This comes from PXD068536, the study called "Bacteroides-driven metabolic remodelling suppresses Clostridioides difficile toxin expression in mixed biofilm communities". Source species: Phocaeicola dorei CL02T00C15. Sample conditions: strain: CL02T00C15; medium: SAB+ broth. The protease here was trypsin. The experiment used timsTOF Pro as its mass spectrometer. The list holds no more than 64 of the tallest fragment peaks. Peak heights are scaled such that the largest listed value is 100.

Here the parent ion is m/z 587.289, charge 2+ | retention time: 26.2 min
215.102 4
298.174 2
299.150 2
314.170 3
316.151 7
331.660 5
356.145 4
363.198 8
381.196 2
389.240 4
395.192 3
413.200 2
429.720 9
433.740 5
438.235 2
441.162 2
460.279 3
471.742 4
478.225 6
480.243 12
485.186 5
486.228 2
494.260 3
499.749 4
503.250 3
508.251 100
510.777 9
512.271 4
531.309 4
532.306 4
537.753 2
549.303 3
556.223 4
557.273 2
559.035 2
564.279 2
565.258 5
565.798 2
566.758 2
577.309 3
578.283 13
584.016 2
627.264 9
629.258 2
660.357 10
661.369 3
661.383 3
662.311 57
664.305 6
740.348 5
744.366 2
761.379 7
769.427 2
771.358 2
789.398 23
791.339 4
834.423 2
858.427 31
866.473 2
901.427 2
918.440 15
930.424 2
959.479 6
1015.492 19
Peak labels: y3 +LEK = 389.240; y4 +A = 460.279; y5 +A = 531.309; y6 +E = 660.357; y7 +E = 789.398; y8 +E = 918.440; y9 +P = 1015.492; y9^2 = 508.251; prec-18^2 = 578.283; int. ALE = 314.170; int. PEE = 356.145; int. PEEE = 485.186; int. PEEEA = 556.223; int. PEEEAA = 627.264
Proposed sequence: GTPEEEAALEK (confident)
Monoisotopic mass: 1172.5561 Da | Matched intensity: 45% | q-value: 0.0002 | Residues whose order the peaks leave open: G1-T2, L9-K11